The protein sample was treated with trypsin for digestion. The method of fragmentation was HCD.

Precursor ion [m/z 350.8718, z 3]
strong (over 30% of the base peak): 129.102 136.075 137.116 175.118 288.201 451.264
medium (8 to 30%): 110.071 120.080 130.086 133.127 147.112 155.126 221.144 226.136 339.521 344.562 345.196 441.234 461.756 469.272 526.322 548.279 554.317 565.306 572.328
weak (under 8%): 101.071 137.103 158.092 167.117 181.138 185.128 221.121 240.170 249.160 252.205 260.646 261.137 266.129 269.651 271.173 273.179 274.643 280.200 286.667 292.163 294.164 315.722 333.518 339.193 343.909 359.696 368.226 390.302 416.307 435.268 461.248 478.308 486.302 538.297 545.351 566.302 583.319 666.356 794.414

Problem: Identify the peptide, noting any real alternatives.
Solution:
* KKQTNYLR: high

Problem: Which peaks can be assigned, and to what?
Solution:
451.264  y3
288.201  y2
136.075  imm Y
129.102  b2^2
175.118  y1
345.196  parent-NH3^3
565.306  y4
461.756  y7^2
469.272  b4-NH3
548.279  y4-NH3
226.136  y3^2
101.071  imm Q
274.643  y4-NH3^2
666.356  y5
271.173  y2-NH3
486.302  b4
583.319  b5-NH3
240.170  b2-NH3
794.414  y6
158.092  y1-NH3
292.163  b5-NH3^2
368.226  b3-NH3

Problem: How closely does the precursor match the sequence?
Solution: m/z calculated: 350.8733. Resulting error: -4.4 ppm.

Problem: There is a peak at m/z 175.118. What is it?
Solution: The peak at m/z 175.118 belongs to y1, i.e. the last residue (R), charge 1+.

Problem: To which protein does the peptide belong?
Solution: Cytoplasmic dynein 1 heavy chain 1 (DYNC1H1, Q14204), residues 4442 to 4449.

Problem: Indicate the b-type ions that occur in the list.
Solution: b2 and b4.